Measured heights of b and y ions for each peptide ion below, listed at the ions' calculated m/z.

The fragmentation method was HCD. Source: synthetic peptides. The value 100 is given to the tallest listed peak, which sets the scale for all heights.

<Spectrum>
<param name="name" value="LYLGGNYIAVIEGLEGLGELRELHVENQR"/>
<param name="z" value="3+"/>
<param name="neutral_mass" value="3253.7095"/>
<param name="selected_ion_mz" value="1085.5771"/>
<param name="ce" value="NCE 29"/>
<Mz>175.119 277.155 303.178 390.239 417.220 447.260 504.282 546.263 618.325 645.331 647.355 711.876 740.387 781.388 782.390 825.440 889.961 894.472 895.474 946.503 965.509 975.014 1039.535 1064.578 1096.077 1145.611 1181.130 1237.672 1293.702 1319.203 1376.225 1404.736 1433.246 1489.788</Mz>
<i>4.06 100.00 1.61 11.25 6.91 4.04 3.13 2.13 12.16 2.08 5.36 0.91 5.34 13.06 9.44 13.49 5.74 5.82 5.87 3.03 3.69 24.58 22.73 3.79 34.35 30.30 64.40 33.72 1.66 13.09 4.99 7.34 25.81 9.72</i>
<ann>"y1" "b2" "y2" "b3" "y3" "b4" "b5" "y4" "b6" "y5" "y10 2+" "y11 2+" "y12 2+" "b7" "y6" "y14 2+" "y15 2+" "b8" "y7" "y16 2+" "b9" "y17 2+" "y18 2+" "b10" "y19 2+" "y20 2+" "y21 2+" "y22 2+" "y10" "y23 2+" "y24 2+" "y25 2+" "y26 2+" "y27 2+"</ann>
</Spectrum>

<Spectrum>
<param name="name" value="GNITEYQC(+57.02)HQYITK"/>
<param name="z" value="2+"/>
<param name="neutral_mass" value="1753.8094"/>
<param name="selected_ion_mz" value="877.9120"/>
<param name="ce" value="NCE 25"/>
<Mz>172.072 248.160 285.156 361.245 620.793 735.838 949.456 1103.458 1231.516 1240.578 1369.620 1470.668 1507.663 1608.711</Mz>
<i>46.88 100.00 30.25 35.28 40.06 52.05 38.77 36.08 41.06 90.87 59.42 45.00 73.39 35.86</i>
<ann>"b2" "y2" "b3" "y3" "y9 2+" "y11 2+" "y7" "b9" "b10" "y9" "y10" "y11" "b12" "b13"</ann>
</Spectrum>

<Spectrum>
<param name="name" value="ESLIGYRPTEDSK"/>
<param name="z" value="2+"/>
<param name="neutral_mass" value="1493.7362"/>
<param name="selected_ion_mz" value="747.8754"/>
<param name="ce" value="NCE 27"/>
<Mz>147.113 217.082 234.145 330.166 349.172 443.250 478.214 526.754 579.262 583.296 631.307 639.838 663.335 676.315 683.354 819.436 832.416 995.479 1017.536 1052.501 1146.579 1165.585 1261.606 1278.669 1348.638</Mz>
<i>12.10 11.39 97.12 28.20 13.99 4.88 2.94 4.94 1.57 20.15 1.69 22.19 2.01 16.49 23.82 14.21 9.84 12.90 3.63 76.37 13.37 27.76 100.00 4.40 15.94</i>
<ann>"y1" "b2" "y2" "b3" "y3" "b4" "y4" "y9 2+" "y5" "y10 2+" "b11 2+" "y11 2+" "b6" "y6" "y12 2+" "b7" "y7" "y8" "b9" "y9" "b10" "y10" "b11" "y11" "b12"</ann>
</Spectrum>

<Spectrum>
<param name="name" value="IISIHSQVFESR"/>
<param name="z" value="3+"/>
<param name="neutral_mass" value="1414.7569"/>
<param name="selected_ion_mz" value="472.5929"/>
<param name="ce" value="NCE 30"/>
<Mz>175.119 227.175 262.151 391.194 495.244 538.262 551.786 577.814 595.302 637.330 651.844 765.389 852.421 989.480</Mz>
<i>17.24 15.72 23.07 6.70 100.00 17.79 8.50 2.24 68.16 14.99 36.45 19.51 63.48 18.97</i>
<ann>"y1" "b2" "y2" "y3" "y8 2+" "y4" "y9 2+" "b10 2+" "y10 2+" "y5" "y11 2+" "y6" "y7" "y8"</ann>
</Spectrum>

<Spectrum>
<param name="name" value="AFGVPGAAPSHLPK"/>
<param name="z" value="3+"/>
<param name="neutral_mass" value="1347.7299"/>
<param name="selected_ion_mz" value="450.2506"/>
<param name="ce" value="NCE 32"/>
<Mz>147.113 219.113 244.166 276.134 339.700 357.250 375.203 410.737 439.248 487.775 494.309 529.277 537.309 581.341 678.393 749.430 820.468 877.489 974.542</Mz>
<i>6.96 52.64 63.48 66.02 13.98 8.08 5.66 1.63 6.08 100.00 3.71 3.06 0.48 5.49 61.47 15.89 13.59 37.67 10.90</i>
<ann>"y1" "b2" "y2" "b3" "y6 2+" "y3" "b4" "y8 2+" "y9 2+" "y10 2+" "y4" "b6" "y11 2+" "y5" "y6" "y7" "y8" "y9" "y10"</ann>
</Spectrum>

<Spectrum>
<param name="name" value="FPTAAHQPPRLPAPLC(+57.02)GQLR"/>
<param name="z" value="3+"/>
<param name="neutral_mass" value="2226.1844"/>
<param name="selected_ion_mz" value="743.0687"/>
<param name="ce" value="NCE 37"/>
<Mz>175.119 245.128 473.283 689.393 737.919 753.368 801.948 843.451 870.478 905.997 941.515 992.039 1011.540 1040.565 1124.625</Mz>
<i>26.76 14.75 5.62 8.86 100.00 14.44 27.69 12.31 35.50 32.45 30.86 43.41 22.53 12.82 9.08</i>
<ann>"y1" "b2" "y4" "y12 2+" "y13 2+" "b7" "y14 2+" "y7" "y15 2+" "y16 2+" "y17 2+" "y18 2+" "y9" "y19 2+" "y10"</ann>
</Spectrum>

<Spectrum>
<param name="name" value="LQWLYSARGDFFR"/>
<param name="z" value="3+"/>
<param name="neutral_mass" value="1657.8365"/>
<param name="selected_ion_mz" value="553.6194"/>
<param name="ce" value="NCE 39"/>
<Mz>175.119 242.150 322.187 399.206 428.229 434.725 469.256 478.241 541.313 559.773 584.283 616.315 641.304 709.354 773.383 955.474 1118.538 1231.622</Mz>
<i>33.84 34.40 3.08 1.77 4.69 3.95 43.51 14.93 0.33 35.79 1.53 43.63 9.23 100.00 12.49 0.68 1.17 0.71</i>
<ann>"y1" "b2" "y2" "y6 2+" "b3" "y7 2+" "y3" "y8 2+" "b4" "y9 2+" "y4" "y10 2+" "y5" "y11 2+" "y12 2+" "y8" "y9" "y10"</ann>
</Spectrum>

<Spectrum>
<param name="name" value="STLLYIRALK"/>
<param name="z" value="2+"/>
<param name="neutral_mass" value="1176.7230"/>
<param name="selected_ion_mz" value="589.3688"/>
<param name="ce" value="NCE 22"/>
<Mz>147.113 189.087 260.197 302.171 331.234 415.255 424.255 438.787 459.774 487.335 495.329 516.316 545.853 578.318 600.419 691.403 763.482 847.504 876.567 918.541 989.651 1031.625</Mz>
<i>35.62 22.20 6.84 46.36 8.11 31.54 3.05 20.39 13.71 18.12 75.20 5.23 11.65 12.68 47.83 5.10 100.00 7.77 46.88 16.89 19.25 40.41</i>
<ann>"y1" "b2" "y2" "b3" "y3" "b4" "b7 2+" "y7 2+" "b8 2+" "y4" "y8 2+" "b9 2+" "y9 2+" "b5" "y5" "b6" "y6" "b7" "y7" "b8" "y8" "b9"</ann>
</Spectrum>

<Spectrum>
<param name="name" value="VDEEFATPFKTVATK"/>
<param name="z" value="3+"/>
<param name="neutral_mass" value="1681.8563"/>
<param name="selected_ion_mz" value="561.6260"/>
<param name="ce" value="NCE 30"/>
<Mz>147.113 215.103 248.160 319.198 344.145 418.266 446.269 473.188 496.792 519.314 532.311 605.845 647.409 670.366 734.888 792.401 794.477 891.530 992.578 1063.615 1210.683</Mz>
<i>13.32 48.14 12.08 12.44 10.90 4.50 36.55 4.17 22.46 8.93 16.35 48.73 5.79 29.42 64.36 100.00 6.16 82.71 26.76 20.50 7.32</i>
<ann>"y1" "b2" "y2" "y3" "b3" "y4" "y8 2+" "b4" "y9 2+" "y5" "y10 2+" "y11 2+" "y6" "y12 2+" "y13 2+" "y14 2+" "y7" "y8" "y9" "y10" "y11"</ann>
</Spectrum>

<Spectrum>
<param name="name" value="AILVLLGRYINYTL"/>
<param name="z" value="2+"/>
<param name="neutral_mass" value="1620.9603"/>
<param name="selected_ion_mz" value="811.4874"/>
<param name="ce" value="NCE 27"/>
<Mz>132.102 185.128 233.150 298.213 396.213 397.281 418.789 500.321 510.365 613.885 623.449 662.885 695.416 836.572 942.504 999.526 1225.694 1226.762 1324.762 1389.825 1437.846</Mz>
<i>9.92 79.54 49.98 100.00 10.75 73.39 6.03 2.66 46.14 3.46 12.65 4.08 13.34 17.79 9.61 54.79 41.43 80.81 20.65 30.76 6.26</i>
<ann>"y1" "b2" "y2" "b3" "y3" "b4" "b8 2+" "b9 2+" "b5" "b11 2+" "b6" "y11 2+" "b12 2+" "b8" "y7" "y8" "y10" "b11" "y11" "b12" "y12"</ann>
</Spectrum>

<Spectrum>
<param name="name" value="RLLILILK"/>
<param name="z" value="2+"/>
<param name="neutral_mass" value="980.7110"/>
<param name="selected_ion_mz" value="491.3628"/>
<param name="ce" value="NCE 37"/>
<Mz>147.113 260.197 270.192 383.277 496.361 609.445 722.529 835.613</Mz>
<i>46.58 40.89 3.08 3.40 39.89 100.00 53.91 12.92</i>
<ann>"y1" "y2" "b2" "b3" "b4" "b5" "b6" "b7"</ann>
</Spectrum>

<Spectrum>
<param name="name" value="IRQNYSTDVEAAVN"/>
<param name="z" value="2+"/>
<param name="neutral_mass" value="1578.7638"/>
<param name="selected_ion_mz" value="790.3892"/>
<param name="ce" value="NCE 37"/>
<Mz>133.061 232.129 270.192 303.166 398.251 432.222 489.736 512.294 539.270 603.791 639.310 675.357 762.389 863.437 978.464 1077.532 1206.575 1277.612 1348.649 1447.718</Mz>
<i>33.72 21.20 5.73 1.12 2.69 1.27 41.80 7.74 8.47 6.98 2.70 19.71 10.51 8.29 100.00 22.67 25.24 12.46 17.02 0.77</i>
<ann>"y1" "y2" "b2" "y3" "b3" "b7 2+" "b8 2+" "b4" "b9 2+" "b10 2+" "b11 2+" "b5" "b6" "b7" "b8" "b9" "b10" "b11" "b12" "b13"</ann>
</Spectrum>

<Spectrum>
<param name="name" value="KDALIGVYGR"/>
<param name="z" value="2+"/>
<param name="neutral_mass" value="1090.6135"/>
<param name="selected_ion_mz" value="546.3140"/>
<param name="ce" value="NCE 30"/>
<Mz>175.119 232.140 244.129 315.166 332.692 395.204 428.250 494.272 541.334 551.294 598.356 664.378 697.424 777.462 848.499 860.488 963.526</Mz>
<i>3.68 3.48 22.42 11.46 0.54 10.33 15.59 6.50 18.79 100.00 1.55 68.65 3.62 23.11 43.04 1.45 59.42</i>
<ann>"y1" "y2" "b2" "b3" "y6 2+" "y3" "b4" "y4" "b5" "y5" "b6" "y6" "b7" "y7" "y8" "b8" "y9"</ann>
</Spectrum>